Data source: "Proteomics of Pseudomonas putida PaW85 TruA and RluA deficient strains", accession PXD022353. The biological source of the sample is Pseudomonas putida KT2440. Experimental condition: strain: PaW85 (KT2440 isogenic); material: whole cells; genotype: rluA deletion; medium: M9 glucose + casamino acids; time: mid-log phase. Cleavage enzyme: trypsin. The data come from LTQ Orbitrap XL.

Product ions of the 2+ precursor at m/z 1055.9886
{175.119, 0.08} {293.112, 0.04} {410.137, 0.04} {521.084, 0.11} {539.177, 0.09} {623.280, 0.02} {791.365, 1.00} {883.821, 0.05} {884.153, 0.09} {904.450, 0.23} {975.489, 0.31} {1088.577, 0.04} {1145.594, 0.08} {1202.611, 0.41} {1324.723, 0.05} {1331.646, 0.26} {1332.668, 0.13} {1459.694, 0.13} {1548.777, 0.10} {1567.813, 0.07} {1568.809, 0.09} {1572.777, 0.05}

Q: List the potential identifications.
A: MDYELQEGGIALPAGFEDR [99%]

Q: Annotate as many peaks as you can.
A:
175.119  y1
623.280  y5
791.365  y7
904.450  y8
975.489  y9
1088.577  y10
1145.594  y11
1202.611  y12
1331.646  y13
1459.694  y14
1572.777  y15
410.137  b3
539.177  b4
293.112  int YE

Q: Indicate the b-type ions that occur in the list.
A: b3 and b4.